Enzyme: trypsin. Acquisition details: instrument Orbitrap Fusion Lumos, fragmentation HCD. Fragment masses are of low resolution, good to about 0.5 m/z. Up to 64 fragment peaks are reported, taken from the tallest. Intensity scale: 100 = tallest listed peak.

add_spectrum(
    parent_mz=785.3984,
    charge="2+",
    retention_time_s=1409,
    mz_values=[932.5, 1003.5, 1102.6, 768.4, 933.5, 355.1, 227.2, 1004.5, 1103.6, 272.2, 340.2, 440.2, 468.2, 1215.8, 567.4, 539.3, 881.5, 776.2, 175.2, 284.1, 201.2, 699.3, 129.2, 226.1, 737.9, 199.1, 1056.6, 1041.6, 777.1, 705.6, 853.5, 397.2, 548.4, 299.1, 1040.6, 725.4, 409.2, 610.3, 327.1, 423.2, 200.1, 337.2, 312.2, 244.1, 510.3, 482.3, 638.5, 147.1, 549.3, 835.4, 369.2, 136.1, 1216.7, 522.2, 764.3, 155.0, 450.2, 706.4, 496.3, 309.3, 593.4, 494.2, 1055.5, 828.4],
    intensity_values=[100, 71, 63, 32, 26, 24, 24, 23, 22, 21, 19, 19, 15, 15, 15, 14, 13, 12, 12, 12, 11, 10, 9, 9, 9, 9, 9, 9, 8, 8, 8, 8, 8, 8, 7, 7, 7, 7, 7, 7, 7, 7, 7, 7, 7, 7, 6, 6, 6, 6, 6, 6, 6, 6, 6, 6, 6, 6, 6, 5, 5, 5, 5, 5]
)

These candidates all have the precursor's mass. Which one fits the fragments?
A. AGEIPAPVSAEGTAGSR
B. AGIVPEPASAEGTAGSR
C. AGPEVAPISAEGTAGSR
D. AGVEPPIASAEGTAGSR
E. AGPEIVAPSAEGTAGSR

Option: E; peptide: AGPEIVAPSAEGTAGSR. Matched b and y ions stand at 7 for A, 6 for B, 7 for C, 5 for D and 13 for E.

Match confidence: 0.99
Annotation: 129.2 (b2) | 175.2 (y1) | 226.1 (b3) | 244.1 (y2-H2O) | 327.1 (a4) | 337.2 (b4-H2O) | 355.1 (b4) | 409.2 (y9-H2O++) | 440.2 (a5) | 450.2 (b5-H2O) | 468.2 (b5) | 539.3 (a6) | 548.4 (y6) | 567.4 (b6) | 610.3 (a7) | 638.5 (b7) | 835.4 (y9) | 932.5 (y10) | 933.5 (y10 isotope) | 1003.5 (y11) | 1004.5 (y11 isotope) | 1102.6 (y12) | 1103.6 (y12 isotope) | 1215.8 (y13) | 1216.7 (y13 isotope)